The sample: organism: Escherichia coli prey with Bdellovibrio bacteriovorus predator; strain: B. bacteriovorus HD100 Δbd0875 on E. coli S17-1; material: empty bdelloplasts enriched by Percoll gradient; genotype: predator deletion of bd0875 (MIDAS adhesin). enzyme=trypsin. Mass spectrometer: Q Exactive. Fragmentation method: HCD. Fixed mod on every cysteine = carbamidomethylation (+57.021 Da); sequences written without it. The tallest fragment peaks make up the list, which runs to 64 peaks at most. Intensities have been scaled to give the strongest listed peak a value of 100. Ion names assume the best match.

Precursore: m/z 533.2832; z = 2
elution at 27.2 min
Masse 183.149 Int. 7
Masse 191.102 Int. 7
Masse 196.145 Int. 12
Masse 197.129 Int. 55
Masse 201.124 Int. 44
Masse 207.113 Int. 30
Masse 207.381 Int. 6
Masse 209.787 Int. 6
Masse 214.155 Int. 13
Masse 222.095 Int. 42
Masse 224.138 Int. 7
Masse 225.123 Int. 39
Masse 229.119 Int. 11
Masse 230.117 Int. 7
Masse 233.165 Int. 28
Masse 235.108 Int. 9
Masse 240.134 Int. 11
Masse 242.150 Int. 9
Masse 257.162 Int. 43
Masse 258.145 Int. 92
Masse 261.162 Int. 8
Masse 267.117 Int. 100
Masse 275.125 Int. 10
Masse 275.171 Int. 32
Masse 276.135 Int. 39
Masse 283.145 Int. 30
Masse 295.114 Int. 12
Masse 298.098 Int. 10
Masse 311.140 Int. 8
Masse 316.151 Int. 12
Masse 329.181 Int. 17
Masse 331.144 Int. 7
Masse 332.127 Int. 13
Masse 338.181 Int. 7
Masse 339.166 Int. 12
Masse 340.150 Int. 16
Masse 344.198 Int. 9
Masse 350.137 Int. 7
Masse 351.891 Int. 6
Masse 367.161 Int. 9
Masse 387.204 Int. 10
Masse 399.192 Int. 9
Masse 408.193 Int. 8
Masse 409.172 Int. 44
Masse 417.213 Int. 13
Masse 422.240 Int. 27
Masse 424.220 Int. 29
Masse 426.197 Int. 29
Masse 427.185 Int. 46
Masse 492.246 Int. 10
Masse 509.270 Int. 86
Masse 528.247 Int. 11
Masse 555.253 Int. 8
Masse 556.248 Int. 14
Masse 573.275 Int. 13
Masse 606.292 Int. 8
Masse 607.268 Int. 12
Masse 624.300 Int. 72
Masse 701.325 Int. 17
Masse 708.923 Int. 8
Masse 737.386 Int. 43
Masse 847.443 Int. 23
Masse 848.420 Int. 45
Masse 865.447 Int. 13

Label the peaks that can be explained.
[(201.12, "b2"), (257.16, "y2-H2O"), (258.15, "y2-NH3"), (275.17, "y2"), (316.15, "int. LDS"), (329.18, "b3"), (332.13, "int. DSF-H2O"), (350.14, "int. DSF"), (422.24, "y3"), (424.22, "y7-H2O²⁺"), (492.25, "y4-NH3"), (509.27, "y4"), (606.29, "y5-H2O"), (607.27, "y5-NH3"), (624.30, "y5"), (737.39, "y6"), (847.44, "y7-H2O"), (848.42, "y7-NH3"), (865.45, "y7")]

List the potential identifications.
SIQLDSFQK
Match probability: 0.99

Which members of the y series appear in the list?
y2, y3, y4, y5, y6 and y7.

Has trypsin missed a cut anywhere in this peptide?
None were missed.